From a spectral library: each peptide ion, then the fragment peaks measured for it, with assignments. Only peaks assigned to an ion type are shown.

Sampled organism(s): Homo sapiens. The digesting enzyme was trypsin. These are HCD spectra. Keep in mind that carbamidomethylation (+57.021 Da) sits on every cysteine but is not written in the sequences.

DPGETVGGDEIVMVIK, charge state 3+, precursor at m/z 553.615
102.055 32 imm E
129.102 15 y1-H2O
130.086 11 y1-NH3
147.113 31 y1
185.164 12 internal IV-CO
201.123 13 internal TV
203.121 10 internal VM-CO
213.086 10 b2
213.160 10 internal IV
230.078 13 internal GGD
231.117 25 internal VM
245.076 15 internal DE
260.197 39 y2
284.124 11 internal PGE
329.146 11 internal VGGD
330.185 24 internal VMV
359.266 21 y3
399.150 11 b4
443.266 9 internal IVMV
482.186 14 b5-H2O
490.305 45 y4
500.198 22 b5
581.255 22 b6-H2O
589.374 100 y5
599.265 22 b6
656.286 10 b7
702.458 40 y6
713.309 15 b8
828.331 16 b9
831.497 10 y7
939.369 10 b10-H2O
957.375 41 b10
P(correct): 95%

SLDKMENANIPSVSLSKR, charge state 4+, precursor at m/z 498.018
157.097 7 internal PS-CO
167.082 8 internal PS-H2O
173.129 80 a2
175.119 11 y1
185.093 13 internal PS
186.087 9 internal NA
201.124 17 b2
291.844 10 y8^3
388.736 7 y7^2
390.245 10 y3
428.255 4 y8-H2O^2
437.261 100 y8^2
493.806 9 y9^2
503.331 8 y4
590.362 40 y5
689.428 20 y6
704.330 8 b6
776.463 39 y7
818.367 6 b7
873.517 53 y8
889.410 9 b8
1003.450 9 b9
P(correct): 99%

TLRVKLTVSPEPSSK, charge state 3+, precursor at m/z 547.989
129.102 13 y1-H2O
173.128 17 internal TV-CO
187.144 18 a2
201.124 9 internal TV
215.139 9 b2
227.102 9 internal PE
234.145 13 y2
322.666 34 y6^2
347.242 24 b6-H2O^2
356.247 16 b6^2
366.182 11 y7^2
371.239 11 b3
397.766 16 b7-H2O^2
400.218 10 y4-H2O
406.770 20 b7^2
418.229 89 y4
447.301 12 b8-H2O^2
456.305 13 b8^2
490.818 13 b9-H2O^2
499.821 12 b9^2
541.986 24 prec-H2O^3
598.404 35 b5
612.869 16 b11^2
644.324 100 y6
711.486 23 b6
713.346 9 y7-H2O
731.355 99 y7
794.524 11 b7-H2O
830.423 30 y8
911.604 12 b8
931.472 14 y9
980.616 9 b9-H2O
P(correct): 99%